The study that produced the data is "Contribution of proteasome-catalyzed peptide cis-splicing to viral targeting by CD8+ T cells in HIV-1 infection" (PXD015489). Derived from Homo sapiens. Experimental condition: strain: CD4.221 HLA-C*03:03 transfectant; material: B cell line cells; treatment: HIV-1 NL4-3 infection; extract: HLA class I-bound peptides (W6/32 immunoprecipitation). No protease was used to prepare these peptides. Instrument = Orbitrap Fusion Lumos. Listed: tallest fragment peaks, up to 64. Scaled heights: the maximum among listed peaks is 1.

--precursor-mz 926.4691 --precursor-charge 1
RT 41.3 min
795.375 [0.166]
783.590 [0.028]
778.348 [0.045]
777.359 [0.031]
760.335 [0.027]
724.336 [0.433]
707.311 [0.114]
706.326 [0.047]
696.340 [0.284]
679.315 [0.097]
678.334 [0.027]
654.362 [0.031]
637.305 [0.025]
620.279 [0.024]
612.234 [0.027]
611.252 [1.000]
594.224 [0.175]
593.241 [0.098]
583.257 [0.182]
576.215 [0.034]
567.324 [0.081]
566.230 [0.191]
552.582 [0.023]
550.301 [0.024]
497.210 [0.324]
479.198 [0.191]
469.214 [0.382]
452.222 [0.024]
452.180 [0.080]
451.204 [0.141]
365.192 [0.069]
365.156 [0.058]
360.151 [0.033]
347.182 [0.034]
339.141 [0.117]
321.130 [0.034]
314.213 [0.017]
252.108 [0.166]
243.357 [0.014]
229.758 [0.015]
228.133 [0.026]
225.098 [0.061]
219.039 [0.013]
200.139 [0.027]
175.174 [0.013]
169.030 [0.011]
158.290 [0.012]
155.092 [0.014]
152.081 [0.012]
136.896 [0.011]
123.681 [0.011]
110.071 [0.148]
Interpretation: SANSHNIAL
Est. probability: 0.99
Mods: none; Chemical formula: C38H63N13O14; Calculated mass: 925.4617 Da; Precursor error: +0.1 ppm; Matched intensity: 82%; Backbone bonds with an ion: 6 of 8; From protein: Nuclear pore complex protein Nup160 (NUP160, Q12769); Neutral mass: 925.462 Da
Fragment matches:
- imm H, 110.071
- int NI-CO, 200.139
- int SH, 225.098
- int NI, 228.133
- int HN, 252.108
- int NSH-H2O, 321.130
- int NSH, 339.141
- b4, 360.151
- int HNI, 365.192
- int SHNI, 452.222
- a5, 469.214
- b5-H2O, 479.198
- b5, 497.210
- y5-NH3, 550.301
- y5, 567.324
- a6, 583.257
- b6-H2O, 593.241
- b6-NH3, 594.224
- b6, 611.252
- y6, 654.362
- a7, 696.340
- b7-H2O, 706.326
- b7-NH3, 707.311
- b7, 724.336
- b8-H2O, 777.359
- b8-NH3, 778.348
- b8, 795.375